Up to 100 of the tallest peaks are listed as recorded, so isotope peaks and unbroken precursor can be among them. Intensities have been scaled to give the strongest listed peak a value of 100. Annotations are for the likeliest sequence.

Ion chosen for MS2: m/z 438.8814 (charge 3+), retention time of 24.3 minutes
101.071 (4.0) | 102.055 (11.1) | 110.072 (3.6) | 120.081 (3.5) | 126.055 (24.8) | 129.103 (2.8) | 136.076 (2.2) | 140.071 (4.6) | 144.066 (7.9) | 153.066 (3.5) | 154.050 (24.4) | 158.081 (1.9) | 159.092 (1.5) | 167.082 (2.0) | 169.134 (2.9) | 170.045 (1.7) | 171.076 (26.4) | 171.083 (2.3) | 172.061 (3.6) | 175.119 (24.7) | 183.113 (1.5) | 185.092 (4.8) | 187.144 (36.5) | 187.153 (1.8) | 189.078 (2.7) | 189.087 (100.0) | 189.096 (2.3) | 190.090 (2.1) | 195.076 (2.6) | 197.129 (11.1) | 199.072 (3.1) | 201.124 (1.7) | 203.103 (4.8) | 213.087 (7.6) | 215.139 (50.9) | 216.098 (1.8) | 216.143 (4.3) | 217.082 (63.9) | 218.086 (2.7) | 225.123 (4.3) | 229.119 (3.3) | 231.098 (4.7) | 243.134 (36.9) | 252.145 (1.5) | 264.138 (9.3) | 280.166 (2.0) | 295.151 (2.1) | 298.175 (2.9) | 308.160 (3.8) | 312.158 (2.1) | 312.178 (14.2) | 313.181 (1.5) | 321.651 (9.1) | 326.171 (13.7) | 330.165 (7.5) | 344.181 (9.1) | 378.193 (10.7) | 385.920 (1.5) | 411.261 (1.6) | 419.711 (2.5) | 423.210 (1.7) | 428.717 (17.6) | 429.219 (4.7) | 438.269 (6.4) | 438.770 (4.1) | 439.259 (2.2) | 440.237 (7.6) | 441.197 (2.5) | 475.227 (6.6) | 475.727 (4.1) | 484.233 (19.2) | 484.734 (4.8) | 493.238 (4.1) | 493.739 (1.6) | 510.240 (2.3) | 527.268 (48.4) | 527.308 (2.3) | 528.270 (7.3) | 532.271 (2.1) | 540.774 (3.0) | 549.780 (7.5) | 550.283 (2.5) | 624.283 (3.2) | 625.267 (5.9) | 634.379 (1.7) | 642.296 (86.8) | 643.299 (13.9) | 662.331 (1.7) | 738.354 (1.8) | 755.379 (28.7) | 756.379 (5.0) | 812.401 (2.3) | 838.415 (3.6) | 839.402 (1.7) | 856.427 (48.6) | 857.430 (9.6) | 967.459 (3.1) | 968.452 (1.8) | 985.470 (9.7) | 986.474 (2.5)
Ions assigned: 101.07 immonium Q, 102.06 immonium E, 110.07 immonium H, 175.12 y(1), 187.14 internal-TI-CO, 189.09 a(2), 190.09 a(2) iso1, 197.13 internal-TI-H2O, 199.07 b(2)-H2O, 201.12 internal-ID-CO, 203.10 internal-ET-CO, 213.09 internal-ET-H2O, 215.14 internal-TI, 216.10 internal-SQ, 216.14 internal-TI iso1, 217.08 b(2), 218.09 b(2) iso1, 225.12 internal-EL-H2O, 229.12 internal-ID, 231.10 internal-ET, 243.13 internal-EL, 264.14 y(4)++, 295.15 y(2)-NH3, 312.16 b(3)-H2O, 312.18 y(2), 313.18 y(2) iso1, 321.65 y(5)++, 326.17 internal-LET-H2O, 330.17 b(3), 344.18 internal-LET, 378.19 y(6)++, 419.71 y(7)-H2O++, 423.21 y(3)-NH3, 428.72 y(7)++, 429.22 y(7)++ iso1, 441.20 b(4)-H2O, 484.23 y(8)-H2O++, 484.73 y(8)-H2O++ iso1, 493.24 y(8)++, 493.74 y(8)++ iso1, 510.24 y(4)-NH3, 527.27 y(4), 528.27 y(4) iso1, 540.77 y(9)-H2O++, 549.78 y(9)++, 550.28 y(9)++ iso1, 624.28 y(5)-H2O, 625.27 y(5)-NH3, 642.30 y(5), 643.30 y(5) iso1, 738.35 y(6)-NH3, 755.38 y(6), 756.38 y(6) iso1, 838.42 y(7)-H2O, 839.40 y(7)-NH3, 856.43 y(7), 857.43 y(7) iso1, 967.46 y(8)-H2O, 985.47 y(8), 986.47 y(8) iso1
Possible sequences:
1. SELETIDSQHR 99%
Matched intensity: 81%
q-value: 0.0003

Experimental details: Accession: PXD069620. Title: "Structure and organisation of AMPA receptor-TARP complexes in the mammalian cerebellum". Species sampled: Sus scrofa domesticus. Sample details: material: cerebellar synaptosome AMPA receptor complexes; treatment: GluA4 nanobody (Nb74) pull-down. Enzyme used for proteolysis: trypsin. Instrument used: Q Exactive Plus. Fragmentation used: HCD.